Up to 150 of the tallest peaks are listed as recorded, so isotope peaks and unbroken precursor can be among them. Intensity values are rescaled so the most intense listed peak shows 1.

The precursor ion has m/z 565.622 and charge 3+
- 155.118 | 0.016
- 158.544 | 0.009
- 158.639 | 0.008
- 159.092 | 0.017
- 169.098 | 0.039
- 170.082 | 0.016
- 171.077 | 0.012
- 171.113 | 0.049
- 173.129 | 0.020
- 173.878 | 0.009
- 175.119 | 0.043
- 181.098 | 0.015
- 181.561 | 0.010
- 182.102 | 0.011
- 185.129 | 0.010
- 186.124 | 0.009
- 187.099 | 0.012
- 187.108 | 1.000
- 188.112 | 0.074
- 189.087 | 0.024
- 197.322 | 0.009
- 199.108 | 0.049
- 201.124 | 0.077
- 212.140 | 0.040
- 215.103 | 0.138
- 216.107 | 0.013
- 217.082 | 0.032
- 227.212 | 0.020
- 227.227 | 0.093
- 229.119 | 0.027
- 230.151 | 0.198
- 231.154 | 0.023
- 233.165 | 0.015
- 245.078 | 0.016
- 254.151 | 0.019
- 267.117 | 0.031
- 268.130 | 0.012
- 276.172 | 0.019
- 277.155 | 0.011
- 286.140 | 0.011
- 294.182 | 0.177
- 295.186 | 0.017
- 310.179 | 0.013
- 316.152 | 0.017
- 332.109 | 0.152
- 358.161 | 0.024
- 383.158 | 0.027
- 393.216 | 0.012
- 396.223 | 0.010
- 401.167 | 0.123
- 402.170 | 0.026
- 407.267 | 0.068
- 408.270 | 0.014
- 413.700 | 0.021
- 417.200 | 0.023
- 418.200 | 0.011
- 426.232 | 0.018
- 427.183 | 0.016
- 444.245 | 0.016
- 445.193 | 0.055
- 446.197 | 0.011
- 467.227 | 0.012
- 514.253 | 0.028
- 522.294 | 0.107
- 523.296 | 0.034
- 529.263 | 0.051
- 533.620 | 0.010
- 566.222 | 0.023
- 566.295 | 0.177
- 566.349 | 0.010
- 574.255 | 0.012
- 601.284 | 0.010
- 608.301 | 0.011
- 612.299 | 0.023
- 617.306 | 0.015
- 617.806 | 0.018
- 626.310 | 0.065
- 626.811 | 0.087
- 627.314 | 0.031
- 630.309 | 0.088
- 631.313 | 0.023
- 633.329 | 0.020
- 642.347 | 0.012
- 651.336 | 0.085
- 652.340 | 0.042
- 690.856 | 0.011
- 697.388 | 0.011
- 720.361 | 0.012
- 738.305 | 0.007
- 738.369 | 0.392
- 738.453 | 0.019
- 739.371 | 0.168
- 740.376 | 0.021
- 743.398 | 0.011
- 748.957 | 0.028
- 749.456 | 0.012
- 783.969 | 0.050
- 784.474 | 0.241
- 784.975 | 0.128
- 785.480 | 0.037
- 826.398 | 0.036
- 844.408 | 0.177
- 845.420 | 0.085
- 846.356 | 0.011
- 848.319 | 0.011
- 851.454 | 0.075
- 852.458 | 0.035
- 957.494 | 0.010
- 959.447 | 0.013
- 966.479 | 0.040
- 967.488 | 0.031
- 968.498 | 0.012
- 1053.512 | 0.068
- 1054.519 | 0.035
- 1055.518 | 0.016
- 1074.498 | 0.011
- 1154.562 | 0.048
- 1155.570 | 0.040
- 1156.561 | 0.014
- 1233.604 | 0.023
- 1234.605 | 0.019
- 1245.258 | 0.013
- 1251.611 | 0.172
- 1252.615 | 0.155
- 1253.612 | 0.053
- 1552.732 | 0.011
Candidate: DVTKPTSDLSEDLFK
Estimated confidence: high
Formula: C74H119N17O28 | From protein: RNA polymerase-associated protein RTF1 homolog (rtf1, A3KDM2) | Organism: Danio rerio | Precursor neutral mass: 1693.844 Da | Residues whose order the peaks leave open: D1-V2, F14-K15
Fragment ions:
187.108: a2+
738.369: y6+
230.151: int. TK
844.408: b8+
294.182: y2+
1251.611: y11+
739.371: y6+ M+1
1252.615: y11+ M+1
332.109: int. SED
215.103: b2+
401.167: int. PTSD
522.294: y4+
626.811: y11++ M+1
651.336: y5+
201.124: int. VT
851.454: y7+
188.112: a2+ M+1
1053.512: y9+
407.267: y3+
626.310: y11++
445.193: int. DLSE
1253.612: y11+ M+2
171.113: int. PT-CO
199.108: int. PT
1154.562: y10+
652.340: y5+ M+1
966.479: y8+
212.140: int. TK-H2O
1155.570: y10+ M+1
826.398: b8-H2O+
1054.519: y9+ M+1
852.458: y7+ M+1
523.296: y4+ M+1
217.082: int. SE
627.314: y11++ M+2
967.488: y8+ M+1
514.253: b10-NH3++
229.119: int. DL
402.170: int. PTSD M+1
189.087: int. TS
358.161: int. EDL
417.200: int. TSDL
231.154: int. TK M+1
1233.604: y11-H2O+
740.376: y6+ M+2
413.700: b8-H2O++
633.329: y5-H2O+
173.129: int. VT-CO
276.172: y2-H2O+
1234.605: y11-H2O+ M+1
617.806: y11-H2O++ M+1
426.232: y7++
295.186: y2+ M+1
316.152: b3+
1055.518: y9+ M+2
444.245: b4+
245.078: int. ED
181.098: int. PT-H2O
617.306: y11-H2O++
408.270: y3+ M+1
216.107: b2+ M+1
642.347: b6+
720.361: y6-H2O+
968.498: y8+ M+2
268.130: int. PTS-H2O
171.077: int. TS-H2O
418.200: int. TSDL M+1
446.197: int. DLSE M+1
277.155: y2-NH3+
286.140: int. PTS
957.494: b9+
601.284: int. PTSDLS

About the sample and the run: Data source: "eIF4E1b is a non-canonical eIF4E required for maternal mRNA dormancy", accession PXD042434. The sample derives from Danio rerio. The digesting enzyme was trypsin. Fragment ions were generated by HCD.